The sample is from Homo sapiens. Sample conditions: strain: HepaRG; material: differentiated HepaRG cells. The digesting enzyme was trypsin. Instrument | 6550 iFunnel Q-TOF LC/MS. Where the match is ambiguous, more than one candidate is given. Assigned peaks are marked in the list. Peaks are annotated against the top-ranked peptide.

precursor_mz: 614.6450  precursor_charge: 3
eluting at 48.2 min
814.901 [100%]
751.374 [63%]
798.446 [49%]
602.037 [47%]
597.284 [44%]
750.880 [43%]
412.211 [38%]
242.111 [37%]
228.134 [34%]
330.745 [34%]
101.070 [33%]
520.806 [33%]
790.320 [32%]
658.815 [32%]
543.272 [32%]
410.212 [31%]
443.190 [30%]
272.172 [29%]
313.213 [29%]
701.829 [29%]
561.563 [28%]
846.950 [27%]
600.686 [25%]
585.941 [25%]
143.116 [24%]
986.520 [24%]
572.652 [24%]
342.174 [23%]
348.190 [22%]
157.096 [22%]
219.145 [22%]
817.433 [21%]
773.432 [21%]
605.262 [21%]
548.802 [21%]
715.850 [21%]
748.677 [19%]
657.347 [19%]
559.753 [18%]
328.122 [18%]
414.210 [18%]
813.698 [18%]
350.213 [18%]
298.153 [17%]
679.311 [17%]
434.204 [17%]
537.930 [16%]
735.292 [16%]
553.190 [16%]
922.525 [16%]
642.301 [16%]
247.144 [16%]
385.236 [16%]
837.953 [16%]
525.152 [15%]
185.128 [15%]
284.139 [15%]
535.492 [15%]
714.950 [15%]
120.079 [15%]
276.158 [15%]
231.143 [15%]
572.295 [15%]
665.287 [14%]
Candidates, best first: no confident match
Measured neutral mass: 1840.913 Da